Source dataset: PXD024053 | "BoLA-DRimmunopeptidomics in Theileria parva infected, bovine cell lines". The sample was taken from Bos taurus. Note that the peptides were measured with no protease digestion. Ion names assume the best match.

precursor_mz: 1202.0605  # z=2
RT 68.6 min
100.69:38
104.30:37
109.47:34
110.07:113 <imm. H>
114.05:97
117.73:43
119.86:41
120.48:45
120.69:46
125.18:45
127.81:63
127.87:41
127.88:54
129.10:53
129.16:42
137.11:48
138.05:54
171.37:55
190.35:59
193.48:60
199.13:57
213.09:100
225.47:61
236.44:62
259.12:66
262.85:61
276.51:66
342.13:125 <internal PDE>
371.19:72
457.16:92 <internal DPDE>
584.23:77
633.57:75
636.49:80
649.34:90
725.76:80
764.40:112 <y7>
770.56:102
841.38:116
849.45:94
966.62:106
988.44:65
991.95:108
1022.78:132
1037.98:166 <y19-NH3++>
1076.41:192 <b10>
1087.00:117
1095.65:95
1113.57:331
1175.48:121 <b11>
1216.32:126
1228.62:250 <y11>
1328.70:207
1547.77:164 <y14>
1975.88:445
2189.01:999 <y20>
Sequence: VDPDEGENGYVTYSIANLNHVP
Probability correct: 0.60
Alternative assignments: something unlisted (0.40)
Measured neutral mass: 2402.106 Da